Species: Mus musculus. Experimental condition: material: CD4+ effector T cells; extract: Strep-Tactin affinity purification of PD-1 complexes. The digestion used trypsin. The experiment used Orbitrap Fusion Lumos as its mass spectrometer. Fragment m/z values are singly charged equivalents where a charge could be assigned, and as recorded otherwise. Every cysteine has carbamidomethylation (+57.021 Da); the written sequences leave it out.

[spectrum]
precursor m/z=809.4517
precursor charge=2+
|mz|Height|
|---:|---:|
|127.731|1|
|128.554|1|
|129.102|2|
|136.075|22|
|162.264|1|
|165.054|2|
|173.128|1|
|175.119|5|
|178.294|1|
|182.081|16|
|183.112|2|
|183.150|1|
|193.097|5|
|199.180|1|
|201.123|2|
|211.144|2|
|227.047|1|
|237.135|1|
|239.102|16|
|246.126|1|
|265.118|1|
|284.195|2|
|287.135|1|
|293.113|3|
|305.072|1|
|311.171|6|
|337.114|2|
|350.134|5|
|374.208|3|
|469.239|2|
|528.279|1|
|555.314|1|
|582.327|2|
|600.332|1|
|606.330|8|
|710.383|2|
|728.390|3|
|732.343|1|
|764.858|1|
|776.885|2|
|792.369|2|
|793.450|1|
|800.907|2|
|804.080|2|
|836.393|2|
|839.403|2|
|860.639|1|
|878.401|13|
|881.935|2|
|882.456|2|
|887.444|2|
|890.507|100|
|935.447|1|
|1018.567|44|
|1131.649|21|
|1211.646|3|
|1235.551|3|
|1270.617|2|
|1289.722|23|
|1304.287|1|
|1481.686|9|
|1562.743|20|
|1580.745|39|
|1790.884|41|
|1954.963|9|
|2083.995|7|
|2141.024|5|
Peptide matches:
- VTQGTLQPTLYQIR	99%
Molecular formula: C72H120N20O22
Precursor mass error: +0.1 ppm
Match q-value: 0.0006
Protein's organism: Mus musculus
Neutral mass: 1616.889 Da
Order taken from the database: V1-T2, G4-T5, T9-I13
Explained peaks: 890.507 [y7], 1018.567 [y8], 1289.722 [y11], 136.075 [immonium Y], 1131.649 [y9], 311.171 [b3-H2O], 175.119 [y1], 728.390 [b7], 710.383 [b7-H2O], 582.327 [b6-H2O], 183.112 [b2-H2O], 469.239 [b5-H2O], 201.123 [b2], 287.135 [int(TQG)], 793.450 [y6], 600.332 [b6], 173.128 [a2]